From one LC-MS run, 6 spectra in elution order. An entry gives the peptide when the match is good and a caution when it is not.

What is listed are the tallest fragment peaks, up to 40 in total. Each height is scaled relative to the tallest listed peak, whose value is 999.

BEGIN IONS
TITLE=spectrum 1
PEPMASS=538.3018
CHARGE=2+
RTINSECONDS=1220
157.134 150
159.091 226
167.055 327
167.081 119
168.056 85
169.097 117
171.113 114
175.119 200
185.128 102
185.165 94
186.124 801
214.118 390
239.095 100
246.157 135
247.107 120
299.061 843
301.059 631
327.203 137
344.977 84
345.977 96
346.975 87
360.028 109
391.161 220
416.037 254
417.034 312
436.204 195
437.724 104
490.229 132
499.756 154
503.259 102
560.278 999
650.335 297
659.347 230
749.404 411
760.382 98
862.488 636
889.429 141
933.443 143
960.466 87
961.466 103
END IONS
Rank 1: NVIVTISSDK
Estimated confidence: 75%
Peak annotations:
186.124 → a(2)
214.118 → b(2)
327.203 → b(3)
436.204 → y(4)
650.335 → y(6)
749.404 → y(7)
862.488 → y(8)

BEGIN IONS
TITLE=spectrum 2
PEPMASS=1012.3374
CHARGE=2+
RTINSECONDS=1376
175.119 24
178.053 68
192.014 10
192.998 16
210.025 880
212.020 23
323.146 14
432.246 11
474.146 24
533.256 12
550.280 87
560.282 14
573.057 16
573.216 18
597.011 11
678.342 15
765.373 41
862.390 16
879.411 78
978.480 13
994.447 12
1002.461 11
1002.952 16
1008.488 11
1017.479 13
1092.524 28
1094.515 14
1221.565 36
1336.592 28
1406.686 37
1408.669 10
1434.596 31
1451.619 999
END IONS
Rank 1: unknown

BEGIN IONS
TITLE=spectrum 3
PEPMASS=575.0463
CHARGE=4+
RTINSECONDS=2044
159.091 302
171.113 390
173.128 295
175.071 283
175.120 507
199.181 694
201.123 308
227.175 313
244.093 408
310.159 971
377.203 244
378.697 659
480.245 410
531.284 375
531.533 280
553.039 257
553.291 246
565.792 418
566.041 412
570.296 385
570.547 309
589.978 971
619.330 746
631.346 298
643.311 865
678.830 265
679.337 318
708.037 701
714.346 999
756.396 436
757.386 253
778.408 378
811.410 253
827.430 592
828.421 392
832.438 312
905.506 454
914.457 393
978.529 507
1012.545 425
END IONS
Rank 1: no confident match

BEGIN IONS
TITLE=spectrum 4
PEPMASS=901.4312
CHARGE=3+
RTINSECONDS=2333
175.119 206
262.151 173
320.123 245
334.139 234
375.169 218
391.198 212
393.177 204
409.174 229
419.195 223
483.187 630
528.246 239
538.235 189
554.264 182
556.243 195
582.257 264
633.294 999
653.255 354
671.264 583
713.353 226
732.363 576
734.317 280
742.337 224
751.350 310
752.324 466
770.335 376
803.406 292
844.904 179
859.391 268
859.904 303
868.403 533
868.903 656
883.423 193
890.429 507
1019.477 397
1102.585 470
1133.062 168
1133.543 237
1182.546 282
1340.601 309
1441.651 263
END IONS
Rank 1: no confident match

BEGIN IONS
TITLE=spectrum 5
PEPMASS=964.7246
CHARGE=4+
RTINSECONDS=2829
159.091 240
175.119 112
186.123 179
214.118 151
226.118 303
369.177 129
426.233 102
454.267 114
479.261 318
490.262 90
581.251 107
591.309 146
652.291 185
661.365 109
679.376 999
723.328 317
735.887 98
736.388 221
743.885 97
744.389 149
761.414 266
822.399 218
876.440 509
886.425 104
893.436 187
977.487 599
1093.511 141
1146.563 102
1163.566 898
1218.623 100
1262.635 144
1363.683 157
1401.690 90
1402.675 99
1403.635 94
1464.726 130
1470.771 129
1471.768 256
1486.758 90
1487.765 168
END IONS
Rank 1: no reliable match

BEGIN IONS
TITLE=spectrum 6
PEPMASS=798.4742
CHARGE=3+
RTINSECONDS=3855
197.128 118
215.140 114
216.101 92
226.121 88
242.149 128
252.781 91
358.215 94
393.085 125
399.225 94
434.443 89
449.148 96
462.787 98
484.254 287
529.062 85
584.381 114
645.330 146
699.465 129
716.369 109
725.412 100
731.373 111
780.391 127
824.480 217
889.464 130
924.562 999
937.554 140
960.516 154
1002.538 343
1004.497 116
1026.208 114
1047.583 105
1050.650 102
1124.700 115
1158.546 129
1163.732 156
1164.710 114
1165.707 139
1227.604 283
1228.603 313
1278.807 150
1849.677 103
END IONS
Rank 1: FAGAANIPFLILQLPQIILNAR
Estimated confidence: 90%
Precursor mass error: +0.5 ppm; Matched intensity: 37%
Peak annotations:
358.215 → int. IPF
462.787 → y(8)(2+)
584.381 → int. PFLIL
645.330 → b(7)
699.465 → y(6)
889.464 → b(9)
924.562 → y(8)
1002.538 → b(10)
1165.707 → y(10)
1278.807 → y(11)

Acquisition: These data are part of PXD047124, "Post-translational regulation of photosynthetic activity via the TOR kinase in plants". Organism: Nicotiana benthamiana. The study asks how TOR kinase regulates the chloroplast ppGpp synthase RSH3. Proteomic runs in Nicotiana benthamiana leaves test proximity labelling of proteins by TurboID-LST8 against a TurboID-YFP control (with or without co-expressed RSH3-GFP, 30 min or 2 h biotin). They also map phosphosites on immunoprecipitated RSH3 N-terminal region-GFP after TOR inhibition with AZD-8055 or a mock control. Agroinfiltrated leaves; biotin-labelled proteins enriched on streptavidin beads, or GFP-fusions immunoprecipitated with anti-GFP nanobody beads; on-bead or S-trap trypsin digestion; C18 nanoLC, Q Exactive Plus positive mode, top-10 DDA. Conditions of this sample: material: leaf; treatment: biotin labelling; time: 2 h; extract: streptavidin enrichment of biotinylated proteins. The protein sample was treated with trypsin for digestion. Ions fragmented via HCD.